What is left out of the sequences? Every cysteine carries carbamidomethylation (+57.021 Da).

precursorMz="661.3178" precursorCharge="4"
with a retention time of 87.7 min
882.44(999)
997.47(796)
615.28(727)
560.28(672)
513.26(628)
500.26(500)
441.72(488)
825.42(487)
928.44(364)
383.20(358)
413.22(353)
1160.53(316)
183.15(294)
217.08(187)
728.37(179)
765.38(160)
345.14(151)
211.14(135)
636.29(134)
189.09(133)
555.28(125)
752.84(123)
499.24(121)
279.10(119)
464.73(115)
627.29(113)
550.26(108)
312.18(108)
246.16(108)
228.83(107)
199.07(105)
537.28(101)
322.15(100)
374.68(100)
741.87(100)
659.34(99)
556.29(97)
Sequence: KSPSHLDYPISEQYDGPLDSTHR (0.99)
Calculated mass: 2641.2409 Da
Precursor mass error: +0.5 ppm
Share of listed intensity explained: 88%
Bonds covered: 13 of 22
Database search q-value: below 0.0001
Residues whose order the peaks leave open: K1-H5, L6-D7, S11-Q13, S20-T21, H22-R23
Identified fragments: 882.44: y8; 997.47: y9; 615.28: y5; 513.26: b9^2; 500.26: y4; 441.72: y8^2; 825.42: y7; 928.44: b8; 383.20: b7^2; 413.22: y7^2; 1160.53: y10; 183.15: internal-PI-CO; 217.08: internal-SE; 728.37: y6; 765.38: b7; 345.14: internal-SEQ; 211.14: internal-PI; 636.29: y11-NH3^2; 189.09: internal-ST; 555.28: internal-PISEQ; 752.84: y13^2; 499.24: y9^2; 279.10: internal-DY; 464.73: b8^2; 550.26: internal-PSHLD; 312.18: y2; 199.07: internal-SE-H2O; 537.28: b5; 322.15: internal-PSH; 374.68: b7-NH3^2; 741.87: b13^2

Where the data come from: Species: Caenorhabditis elegans. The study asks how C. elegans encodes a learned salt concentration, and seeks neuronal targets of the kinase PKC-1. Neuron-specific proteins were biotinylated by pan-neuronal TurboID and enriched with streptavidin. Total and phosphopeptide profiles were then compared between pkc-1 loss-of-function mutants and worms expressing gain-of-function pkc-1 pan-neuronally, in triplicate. Young adult worms sonicated in PTS buffer; biotinylated proteins enriched on streptavidin agarose; reduced, alkylated, trypsin digested, detergent removed, C18 desalted. Sample details: material: whole animals, neuronal proteins labelled by TurboID; genotype: pan-neuronal pkc-1(A160E) gain of function; pan-neuronal TurboID; time: young adult; extract: streptavidin-enriched proteins, total peptides. Protease: trypsin. Instrument: Q Exactive HF (fragmentation by HCD).